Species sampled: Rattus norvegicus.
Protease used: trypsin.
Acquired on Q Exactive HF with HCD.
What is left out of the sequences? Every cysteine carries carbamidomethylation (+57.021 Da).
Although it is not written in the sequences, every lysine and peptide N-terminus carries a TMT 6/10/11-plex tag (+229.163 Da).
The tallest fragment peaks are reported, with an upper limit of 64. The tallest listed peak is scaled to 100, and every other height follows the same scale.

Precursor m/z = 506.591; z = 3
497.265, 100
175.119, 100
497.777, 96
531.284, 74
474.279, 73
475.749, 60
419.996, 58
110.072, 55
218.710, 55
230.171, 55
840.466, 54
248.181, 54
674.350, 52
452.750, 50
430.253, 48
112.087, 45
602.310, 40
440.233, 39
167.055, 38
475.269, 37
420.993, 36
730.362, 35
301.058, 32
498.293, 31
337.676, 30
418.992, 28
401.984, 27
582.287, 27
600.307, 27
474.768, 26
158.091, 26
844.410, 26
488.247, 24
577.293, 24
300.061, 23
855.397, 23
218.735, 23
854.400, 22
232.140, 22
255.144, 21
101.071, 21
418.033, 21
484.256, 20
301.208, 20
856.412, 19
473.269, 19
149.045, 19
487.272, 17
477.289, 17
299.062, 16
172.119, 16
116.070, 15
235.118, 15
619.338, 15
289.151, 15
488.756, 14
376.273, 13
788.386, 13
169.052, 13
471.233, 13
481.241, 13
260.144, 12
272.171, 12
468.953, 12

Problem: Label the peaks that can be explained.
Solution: 175.12: y1, 440.23: y3, 577.29: y4, 289.15: y4^2, 674.35: y5, 337.68: y5^2, 788.39: y6, 602.31: b3, 730.36: b4, 844.41: b5, 158.09: y1-17, 101.07: immonium Q, 110.07: immonium H, 112.09: immonium R-17, 230.17: intact tag

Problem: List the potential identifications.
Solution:
* WDAQNPHQHR | 0.99

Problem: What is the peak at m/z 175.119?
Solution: m/z 175.119: y1, the last residue (R), charge 1+.